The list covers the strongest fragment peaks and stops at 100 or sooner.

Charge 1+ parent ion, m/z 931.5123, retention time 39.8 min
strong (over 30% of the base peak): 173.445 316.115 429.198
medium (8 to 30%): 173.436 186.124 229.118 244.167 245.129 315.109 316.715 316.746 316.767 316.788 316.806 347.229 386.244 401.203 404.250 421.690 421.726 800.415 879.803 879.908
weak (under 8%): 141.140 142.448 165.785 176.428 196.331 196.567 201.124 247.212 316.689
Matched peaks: 347.23 -> y3+ +KSL, 404.25 -> y4+ +G, 316.12 -> b3+ +AED, 429.20 -> b4+ +L, 800.42 -> b8+, 201.12 -> y2-H2O+, 386.24 -> y4-H2O+, 401.20 -> a4+
Putative IDs: {"AEDLVGKSL": "99%"}
Formula: C40H70N10O15; Calculated mass: 930.5022 Da; Error: +3.0 ppm; Share of listed intensity explained: 41%; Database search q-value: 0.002; Protein match: Complement C3 (C3, P01024); Precursor neutral mass: 930.505 Da

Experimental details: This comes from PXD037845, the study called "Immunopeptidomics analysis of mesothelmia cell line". The specimen is from Homo sapiens. The samples were not digested with a protease. The instrument in this experiment was Orbitrap Fusion.